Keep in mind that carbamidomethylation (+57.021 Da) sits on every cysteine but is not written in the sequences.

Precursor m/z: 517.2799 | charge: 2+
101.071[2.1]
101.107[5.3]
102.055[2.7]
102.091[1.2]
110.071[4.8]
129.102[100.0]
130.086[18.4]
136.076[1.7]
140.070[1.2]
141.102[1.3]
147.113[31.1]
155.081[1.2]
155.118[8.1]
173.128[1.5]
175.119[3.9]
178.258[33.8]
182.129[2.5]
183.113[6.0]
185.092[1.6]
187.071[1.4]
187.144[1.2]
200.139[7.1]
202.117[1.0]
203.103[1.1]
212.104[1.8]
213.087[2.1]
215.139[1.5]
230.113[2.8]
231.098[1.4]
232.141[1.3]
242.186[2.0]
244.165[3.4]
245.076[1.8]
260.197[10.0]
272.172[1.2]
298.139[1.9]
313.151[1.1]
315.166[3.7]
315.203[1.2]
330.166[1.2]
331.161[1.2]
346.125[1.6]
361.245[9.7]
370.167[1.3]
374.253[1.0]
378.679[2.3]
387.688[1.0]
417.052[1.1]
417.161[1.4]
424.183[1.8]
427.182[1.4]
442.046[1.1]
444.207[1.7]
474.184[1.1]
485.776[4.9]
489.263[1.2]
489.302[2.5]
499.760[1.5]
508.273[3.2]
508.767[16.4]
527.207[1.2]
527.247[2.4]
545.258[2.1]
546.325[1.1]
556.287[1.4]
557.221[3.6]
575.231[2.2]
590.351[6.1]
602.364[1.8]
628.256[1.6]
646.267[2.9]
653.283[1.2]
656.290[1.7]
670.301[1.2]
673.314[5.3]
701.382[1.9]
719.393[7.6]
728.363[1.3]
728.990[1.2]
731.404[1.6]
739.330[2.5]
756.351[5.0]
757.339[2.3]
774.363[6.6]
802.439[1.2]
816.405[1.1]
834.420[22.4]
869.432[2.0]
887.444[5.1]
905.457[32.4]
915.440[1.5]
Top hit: KADETQTLK (prob. 99%)
Formula: C43H76N12O17
Monoisotopic mass: 1032.5451 Da
Mass error: +0.1 ppm
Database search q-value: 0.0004
Order not shown by the fragments: none
Peak assignments:
ion	m/z
y1	147.113
y2	260.197
y3	361.245
y4	489.302
y5	590.351
y6	719.393
y7	834.420
y8	905.457
b2	200.139
b3	315.166
b4	444.207
b5	545.258
b6	673.314
b7	774.363
b7++	387.688
b8	887.444
y1-H2O	129.102
y1-NH3	130.086
y2-H2O	242.186
y6-H2O	701.382
y7-H2O	816.405
b2-H2O	182.129
b2-NH3	183.113
b3-NH3	298.139
b4-NH3	427.182
b5-H2O	527.247
b6-NH3	656.290
b7-H2O	756.351
b7-NH3	757.339
b7-H2O++	378.679
b8-H2O	869.432
a1	101.107
prec-H2O++	508.273
prec-NH3++	508.767
AD internal	187.071
TL-CO internal	187.144
TQ-CO internal	202.117
ET-CO internal	203.103
TQ-H2O internal	212.104
ET-H2O internal	213.087
TL internal	215.139
TQ internal	230.113
ET internal	231.098
DE internal	245.076
TQT-H2O internal	313.151
TQT internal	331.161
DET internal	346.125
ADET internal	417.161
DETQ internal	474.184
imm(Q)	101.071
imm(E)	102.055

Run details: The sample was digested using trypsin. The instrument in this experiment was Orbitrap Fusion Lumos; ions were fragmented by HCD.